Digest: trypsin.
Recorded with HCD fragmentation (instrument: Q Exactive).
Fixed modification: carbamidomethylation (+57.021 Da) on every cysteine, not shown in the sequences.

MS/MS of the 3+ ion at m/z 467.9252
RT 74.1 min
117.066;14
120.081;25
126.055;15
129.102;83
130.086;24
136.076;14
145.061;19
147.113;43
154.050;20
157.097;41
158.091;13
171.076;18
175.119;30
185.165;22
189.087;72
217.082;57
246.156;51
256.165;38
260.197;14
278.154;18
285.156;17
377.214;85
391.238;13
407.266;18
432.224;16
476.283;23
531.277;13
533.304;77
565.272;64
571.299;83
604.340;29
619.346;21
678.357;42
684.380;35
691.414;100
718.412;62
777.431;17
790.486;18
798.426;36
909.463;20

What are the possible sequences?
1. RLWDLNAGVTTR - high

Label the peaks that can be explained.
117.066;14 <n/a>
120.081;25 <n/a>
126.055;15 <n/a>
129.102;83 <n/a>
130.086;24 <n/a>
136.076;14 <n/a>
145.061;19 <n/a>
147.113;43 <n/a>
154.050;20 <n/a>
157.097;41 <n/a>
158.091;13 <y1-17>
171.076;18 <n/a>
175.119;30 <y1>
185.165;22 <n/a>
189.087;72 <n/a>
217.082;57 <n/a>
246.156;51 <n/a>
256.165;38 <n/a>
260.197;14 <n/a>
278.154;18 <n/a>
285.156;17 <n/a>
377.214;85 <y3>
391.238;13 <n/a>
407.266;18 <n/a>
432.224;16 <n/a>
476.283;23 <y4>
531.277;13 <n/a>
533.304;77 <y5>
565.272;64 <n/a>
571.299;83 <b4>
604.340;29 <y6>
619.346;21 <n/a>
678.357;42 <n/a>
684.380;35 <b5>
691.414;100 <n/a>
718.412;62 <n/a>
777.431;17 <n/a>
790.486;18 <n/a>
798.426;36 <b6>
909.463;20 <b8-17>

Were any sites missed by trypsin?
Yes: after R1 (1 in all).

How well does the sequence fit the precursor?
Calculated m/z 467.9248 implies an error of +0.9 ppm.

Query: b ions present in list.
b4, b5 and b6.